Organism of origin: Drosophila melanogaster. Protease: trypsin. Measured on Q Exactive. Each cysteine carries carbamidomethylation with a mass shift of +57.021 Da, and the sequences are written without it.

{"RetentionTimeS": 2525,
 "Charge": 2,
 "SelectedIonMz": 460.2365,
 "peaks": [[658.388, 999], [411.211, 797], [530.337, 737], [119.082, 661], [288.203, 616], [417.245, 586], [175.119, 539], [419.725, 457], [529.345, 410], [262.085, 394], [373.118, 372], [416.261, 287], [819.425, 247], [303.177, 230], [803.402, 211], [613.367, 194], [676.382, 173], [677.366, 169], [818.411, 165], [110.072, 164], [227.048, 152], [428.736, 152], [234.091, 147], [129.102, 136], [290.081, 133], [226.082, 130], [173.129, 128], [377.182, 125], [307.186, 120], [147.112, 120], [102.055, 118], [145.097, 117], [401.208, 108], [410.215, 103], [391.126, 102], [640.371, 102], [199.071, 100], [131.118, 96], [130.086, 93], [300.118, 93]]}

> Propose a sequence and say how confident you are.
TCELLQR - 99%

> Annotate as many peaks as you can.
658.388 → y5
175.119 → y1
529.345 → y4
262.085 → b2
373.118 → b3-H2O
416.261 → y3
303.177 → y2
818.411 → y6
234.091 → a2
102.055 → imm. E
391.126 → b3
640.371 → y5-H2O

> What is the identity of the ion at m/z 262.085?
The peak at m/z 262.085 belongs to b2, i.e. the first 2 residues (TC), charge 1+.